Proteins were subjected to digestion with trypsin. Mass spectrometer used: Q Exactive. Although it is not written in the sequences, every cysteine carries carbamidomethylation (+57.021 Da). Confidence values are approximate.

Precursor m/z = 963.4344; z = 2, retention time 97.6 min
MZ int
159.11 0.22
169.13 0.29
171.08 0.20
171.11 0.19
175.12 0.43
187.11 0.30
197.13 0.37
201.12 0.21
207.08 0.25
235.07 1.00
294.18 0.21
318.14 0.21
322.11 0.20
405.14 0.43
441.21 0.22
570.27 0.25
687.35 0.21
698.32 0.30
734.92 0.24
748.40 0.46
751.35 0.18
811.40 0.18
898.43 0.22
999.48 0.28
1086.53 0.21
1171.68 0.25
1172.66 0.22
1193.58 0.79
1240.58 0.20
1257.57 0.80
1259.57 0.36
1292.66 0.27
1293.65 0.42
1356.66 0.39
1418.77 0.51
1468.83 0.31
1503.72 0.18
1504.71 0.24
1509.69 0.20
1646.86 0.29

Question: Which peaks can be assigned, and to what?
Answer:
| m/z | ion |
|---|---|
| 294.18 | y2 +FK |
| 441.21 | y3 +M(ox) |
| 570.27 | y4 +E |
| 698.32 | y5 +Q |
| 811.40 | y6 +I |
| 898.43 | y7 +S |
| 999.48 | y8 +T |
| 1086.53 | y9 +S |
| 1257.57 | y11 +GN |
| 1356.66 | y12 +V |
| 1503.72 | y13 +F |
| 235.07 | b2 +M(ox)S |
| 322.11 | b3 +S |
| 1193.58 | y11-64 |
| 1292.66 | y12-64 |
| 171.08 | b2-64 |
| 405.14 | b4-18 |
| 207.08 | a2 |
| 201.12 | internal SI |
| 1293.65 | y12-64+i |

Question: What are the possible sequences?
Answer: M(ox)SSTFVGNSTSIQEM(ox)FK (confidence 0.99)

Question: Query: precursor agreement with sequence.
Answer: Referenced to the computed m/z of 963.4346, the error is -0.2 ppm.

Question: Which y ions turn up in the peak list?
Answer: y2, y3, y4, y5, y6, y7, y8, y9, y11, y12 and y13.